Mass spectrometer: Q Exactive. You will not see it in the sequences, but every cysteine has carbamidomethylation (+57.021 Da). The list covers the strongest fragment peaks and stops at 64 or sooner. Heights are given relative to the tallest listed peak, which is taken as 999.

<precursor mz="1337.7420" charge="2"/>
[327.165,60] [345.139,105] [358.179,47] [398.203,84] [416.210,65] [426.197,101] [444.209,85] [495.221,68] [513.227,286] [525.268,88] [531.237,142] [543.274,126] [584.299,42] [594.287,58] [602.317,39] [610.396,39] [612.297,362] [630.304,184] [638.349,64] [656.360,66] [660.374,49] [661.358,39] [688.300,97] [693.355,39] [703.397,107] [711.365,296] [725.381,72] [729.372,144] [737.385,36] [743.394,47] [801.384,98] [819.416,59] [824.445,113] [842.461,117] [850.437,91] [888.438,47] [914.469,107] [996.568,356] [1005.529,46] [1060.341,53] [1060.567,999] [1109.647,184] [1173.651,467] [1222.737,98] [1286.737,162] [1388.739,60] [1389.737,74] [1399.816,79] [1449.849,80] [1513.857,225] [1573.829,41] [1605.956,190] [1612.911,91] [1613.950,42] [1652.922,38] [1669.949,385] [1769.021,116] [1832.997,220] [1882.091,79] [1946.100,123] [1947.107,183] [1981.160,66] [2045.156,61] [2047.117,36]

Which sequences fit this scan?
SVSAADVVLYGVNLILPLM[+15.9949]SQDLLK (99%)

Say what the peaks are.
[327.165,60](b4-H2O) [345.139,105](int. SAAD) [358.179,47](int. PLM[+15.9949]) [398.203,84](b5-H2O) [416.210,65](b5) [426.197,101](unknown) [444.209,85](int. SQDL) [495.221,68](unknown) [513.227,286](b6-H2O) [525.268,88](unknown) [531.237,142](b6) [543.274,126](unknown) [584.299,42](unknown) [594.287,58](unknown) [602.317,39](a7) [610.396,39](unknown) [612.297,362](b7-H2O) [630.304,184](b7) [638.349,64](unknown) [656.360,66](unknown) [660.374,49](unknown) [661.358,39](unknown) [688.300,97](int. PLM[+15.9949]SQD) [693.355,39](unknown) [703.397,107](y6) [711.365,296](b8-H2O) [725.381,72](unknown) [729.372,144](b8) [737.385,36](unknown) [743.394,47](unknown) [801.384,98](unknown) [819.416,59](unknown) [824.445,113](b9-H2O) [842.461,117](b9) [850.437,91](y7) [888.438,47](unknown) [914.469,107](unknown) [996.568,356](y9-CH4SO) [1005.529,46](b10) [1060.341,53](unknown) [1060.567,999](y9) [1109.647,184](y10-CH4SO) [1173.651,467](y10) [1222.737,98](y11-CH4SO) [1286.737,162](y11) [1388.739,60](b14) [1389.737,74](b14 isotope) [1399.816,79](y12) [1449.849,80](y13-CH4SO) [1513.857,225](y13) [1573.829,41](unknown) [1605.956,190](y15-CH4SO) [1612.911,91](y14) [1613.950,42](unknown) [1652.922,38](y15-NH3) [1669.949,385](y15) [1769.021,116](y16-CH4SO) [1832.997,220](y16) [1882.091,79](y17-CH4SO) [1946.100,123](y17) [1947.107,183](y17 isotope) [1981.160,66](y18-CH4SO) [2045.156,61](y18) [2047.117,36](unknown)

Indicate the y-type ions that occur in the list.
y6, y7, y9, y10, y11, y12, y13, y14, y15, y16, y17 and y18.

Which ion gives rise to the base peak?
Assignment for m/z 1060.567: y9, i.e. the last 9 residues (PLMSQDLLK), charge 1+.